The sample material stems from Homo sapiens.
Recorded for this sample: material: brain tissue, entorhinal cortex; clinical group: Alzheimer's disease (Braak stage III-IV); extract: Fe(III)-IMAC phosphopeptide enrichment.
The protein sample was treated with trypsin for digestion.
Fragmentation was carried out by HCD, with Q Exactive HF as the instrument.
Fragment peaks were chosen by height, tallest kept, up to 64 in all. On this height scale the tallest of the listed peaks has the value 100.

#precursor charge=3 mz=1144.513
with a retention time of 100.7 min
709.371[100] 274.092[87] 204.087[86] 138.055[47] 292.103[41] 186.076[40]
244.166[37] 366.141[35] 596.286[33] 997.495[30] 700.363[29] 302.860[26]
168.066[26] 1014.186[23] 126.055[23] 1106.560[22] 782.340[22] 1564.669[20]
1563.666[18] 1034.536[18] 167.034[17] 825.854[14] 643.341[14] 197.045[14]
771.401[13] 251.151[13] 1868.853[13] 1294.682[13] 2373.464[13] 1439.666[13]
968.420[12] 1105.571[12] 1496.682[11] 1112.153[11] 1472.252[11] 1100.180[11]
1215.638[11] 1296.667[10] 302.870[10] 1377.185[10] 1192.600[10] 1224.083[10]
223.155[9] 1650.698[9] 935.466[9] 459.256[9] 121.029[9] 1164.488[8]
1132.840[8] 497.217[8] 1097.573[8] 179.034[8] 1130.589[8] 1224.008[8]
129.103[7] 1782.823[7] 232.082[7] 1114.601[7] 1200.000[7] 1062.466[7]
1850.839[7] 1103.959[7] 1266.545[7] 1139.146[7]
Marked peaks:
244.166  y(2) +PK
459.256  y(4) +SQ
643.341  y(6) +PS
700.363  y(7) +G
771.401  y(8) +A
997.495  y(10) +PE
1164.488  y(11) +S(+79.97)
1563.666  y(15)
782.340  y(15)++
1650.698  y(16) +S
825.854  y(16)++
968.420  y(19)++ +PST
251.151  b(2) +HL
497.217  b(4) +DM
596.286  b(5) +V
709.371  b(6) +L
935.466  b(8) +PE
1034.536  b(9) +V
1105.571  b(10) +A
1192.600  b(11) +S
1439.666  b(13) +SC(+57.02)
1496.682  b(14) +G
1868.853  b(18)
1266.545  b(24)++
129.103  y(1)-H2O
1850.839  b(18)-H2O
223.155  a(2)
1564.669  y(15) iso1
Call: HLDMVLPEVASSC(+57.02)GPSTSPSNTS(+79.97)PEAGPSSQPK (high)
PTMs: carbamidomethylation on C13 and phosphorylation on S23 | Chemical formula: C139H224N39O56PS2 | Protein match: Inositol hexakisphosphate kinase 1 (IP6K1, Q92551) | Neutral mass: 3430.517 Da | Order not fixed by the main ion series: H1-L2, D3-M4, P7-E8, S12-C13, P15-T17, P19-T22, P28-S29, S30-Q31, P32-K33